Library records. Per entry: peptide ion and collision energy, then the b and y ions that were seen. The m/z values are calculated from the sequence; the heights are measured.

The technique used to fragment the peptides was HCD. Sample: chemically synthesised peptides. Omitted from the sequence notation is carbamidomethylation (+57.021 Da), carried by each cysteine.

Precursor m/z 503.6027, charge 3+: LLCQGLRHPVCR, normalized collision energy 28
641.816 -> I=100 y10^2+, 698.358 -> I=35 y11^2+, 561.801 -> I=14 y9^2+, 497.772 -> I=8 y8^2+, 266.139 -> I=8 y4^2+, 227.175 -> I=8 b2, 531.271 -> I=6 y4, 489.769 -> I=3 b8^2+,
175.119 -> I=3 y1, 978.530 -> I=3 b8, 668.330 -> I=2 y5, 387.206 -> I=2 b3, 434.218 -> I=2 y3, 841.471 -> I=2 b7, 334.668 -> I=1 y5^2+, 412.719 -> I=1 y6^2+,
469.261 -> I=1 y7^2+, 515.265 -> I=1 b4, 335.150 -> I=1 y2

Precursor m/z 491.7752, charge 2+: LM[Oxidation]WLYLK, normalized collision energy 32
722.424 -> I=100 y5, 423.260 -> I=45 y3, 147.113 -> I=37 y1, 869.459 -> I=35 y6, 261.127 -> I=32 b2, 536.344 -> I=25 y4, 260.197 -> I=25 y2, 447.206 -> I=24 b3,
435.233 -> I=7 y6^2+, 560.290 -> I=7 b4, 836.438 -> I=1 b6

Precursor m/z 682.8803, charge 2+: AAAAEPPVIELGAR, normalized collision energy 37
951.562 -> I=100 y9, 214.119 -> I=40 b3, 476.285 -> I=37 y9^2+, 854.509 -> I=30 y8, 143.081 -> I=28 b2, 658.388 -> I=16 y6, 427.758 -> I=14 y8^2+, 416.262 -> I=11 y4,
285.156 -> I=10 b4, 1080.605 -> I=9 y10, 757.457 -> I=8 y7, 545.304 -> I=8 y5, 1151.642 -> I=5 y11, 175.119 -> I=4 y1, 303.178 -> I=3 y3, 1062.583 -> I=3 b11,
414.198 -> I=2 b5, 1222.679 -> I=2 y12, 246.156 -> I=1 y2, 511.251 -> I=1 b6

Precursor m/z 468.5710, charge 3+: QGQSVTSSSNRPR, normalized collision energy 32
452.733 -> I=100 y8^2+, 545.784 -> I=67 y10^2+, 502.268 -> I=27 y9^2+, 402.210 -> I=24 y7^2+, 638.324 -> I=21 y12^2+, 609.813 -> I=19 y11^2+, 601.294 -> I=13 b6, 186.087 -> I=11 b2,
272.172 -> I=8 y2, 358.694 -> I=7 y6^2+, 175.119 -> I=7 y1, 803.412 -> I=2 y7, 314.146 -> I=1 b3, 615.297 -> I=1 b12^2+, 904.460 -> I=1 y8

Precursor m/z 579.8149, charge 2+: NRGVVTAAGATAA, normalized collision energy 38
826.453 -> I=100 b9, 698.394 -> I=85 b7, 769.432 -> I=77 b8, 897.490 -> I=49 b10, 349.701 -> I=45 b7^2+, 385.219 -> I=39 b8^2+, 161.092 -> I=34 y2, 627.357 -> I=32 b6,
413.730 -> I=30 b9^2+, 526.310 -> I=29 b5, 427.241 -> I=15 b4, 998.538 -> I=11 b11, 262.140 -> I=11 y3, 314.182 -> I=8 b6^2+, 499.773 -> I=8 b11^2+, 271.151 -> I=7 b2,
328.173 -> I=3 b3, 449.249 -> I=3 b10^2+, 535.291 -> I=2 b12^2+

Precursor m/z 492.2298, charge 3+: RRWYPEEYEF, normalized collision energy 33
509.249 -> I=100 b7^2+, 166.086 -> I=54 y1, 655.302 -> I=43 b9^2+, 590.780 -> I=30 b8^2+, 444.727 -> I=23 b6^2+, 1017.490 -> I=4 b7, 331.680 -> I=2 b4^2+, 380.206 -> I=2 b5^2+,
888.448 -> I=2 b6, 662.352 -> I=2 b4, 313.210 -> I=1 b2, 499.289 -> I=1 b3

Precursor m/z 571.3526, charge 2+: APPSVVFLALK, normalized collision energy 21
973.608 -> I=100 y9, 535.834 -> I=72 y10^2+, 169.097 -> I=61 b2, 487.308 -> I=31 y9^2+, 690.455 -> I=9 y6, 876.555 -> I=5 y8, 452.250 -> I=5 b5, 266.150 -> I=3 b3,
789.523 -> I=3 y7, 591.386 -> I=3 y5, 353.182 -> I=2 b4, 551.319 -> I=2 b6, 331.234 -> I=1 y3, 260.197 -> I=1 y2, 147.113 -> I=1 y1, 882.508 -> I=1 b9,
995.592 -> I=1 b10, 444.318 -> I=1 y4, 811.471 -> I=1 b8, 698.387 -> I=1 b7, 1070.661 -> I=1 y10